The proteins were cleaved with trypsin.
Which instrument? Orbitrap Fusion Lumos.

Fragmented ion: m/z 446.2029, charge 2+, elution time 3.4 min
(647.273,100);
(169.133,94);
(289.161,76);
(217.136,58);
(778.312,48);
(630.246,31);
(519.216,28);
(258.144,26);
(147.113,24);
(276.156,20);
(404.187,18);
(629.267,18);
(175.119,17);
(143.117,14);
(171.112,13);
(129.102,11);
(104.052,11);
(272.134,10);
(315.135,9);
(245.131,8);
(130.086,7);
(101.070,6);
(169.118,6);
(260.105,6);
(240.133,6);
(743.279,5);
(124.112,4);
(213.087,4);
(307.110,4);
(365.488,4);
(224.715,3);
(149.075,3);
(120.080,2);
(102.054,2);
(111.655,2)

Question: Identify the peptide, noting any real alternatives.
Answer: LMQDDNR
P(correct): 99%
Alternative assignments: none

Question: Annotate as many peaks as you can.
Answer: 101.070 is Q immonium; 104.052 is M immonium; 175.119 is y1; 217.136 is a2; 245.131 is b2; 260.105 is int MQ; 272.134 is y2-NH3; 289.161 is y2; 315.135 is y5-H2O++; 404.187 is y3; 519.216 is y4; 629.267 is y5-H2O; 630.246 is y5-NH3; 647.273 is y5; 778.312 is y6

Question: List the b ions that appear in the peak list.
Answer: b2.